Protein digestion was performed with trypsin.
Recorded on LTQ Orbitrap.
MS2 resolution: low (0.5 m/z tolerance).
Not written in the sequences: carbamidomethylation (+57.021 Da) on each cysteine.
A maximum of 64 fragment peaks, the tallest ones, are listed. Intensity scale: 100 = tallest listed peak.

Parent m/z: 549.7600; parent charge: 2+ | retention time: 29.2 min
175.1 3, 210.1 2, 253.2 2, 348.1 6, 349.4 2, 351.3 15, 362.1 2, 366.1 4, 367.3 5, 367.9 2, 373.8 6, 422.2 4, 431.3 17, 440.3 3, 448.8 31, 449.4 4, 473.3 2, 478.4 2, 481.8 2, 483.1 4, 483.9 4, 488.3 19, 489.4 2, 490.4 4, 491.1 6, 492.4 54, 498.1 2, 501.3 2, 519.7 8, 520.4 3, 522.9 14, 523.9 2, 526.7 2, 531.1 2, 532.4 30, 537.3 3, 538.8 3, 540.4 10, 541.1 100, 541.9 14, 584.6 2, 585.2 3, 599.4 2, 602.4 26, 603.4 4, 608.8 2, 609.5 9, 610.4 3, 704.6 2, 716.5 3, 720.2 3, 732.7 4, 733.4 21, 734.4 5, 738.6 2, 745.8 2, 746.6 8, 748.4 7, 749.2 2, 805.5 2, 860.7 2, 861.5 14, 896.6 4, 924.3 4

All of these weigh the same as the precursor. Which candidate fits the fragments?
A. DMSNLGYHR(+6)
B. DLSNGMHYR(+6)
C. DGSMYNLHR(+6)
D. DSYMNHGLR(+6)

D, peptide DSYMNHGLR(+6).

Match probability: 99%
Peak identities:
ion	m/z
y3	351.3
y4	488.3
y5	602.4
y6	733.4
y6^2+	367.3
y7	896.6
y7^2+	448.8
y8^2+	492.4
b3	366.1
b6	748.4
b7	805.5
y6-17	716.5
b3-18	348.1
a2	175.1
parent-18^2+	541.1
y4 isotope	489.4
y5 isotope	603.4
y6 isotope	734.4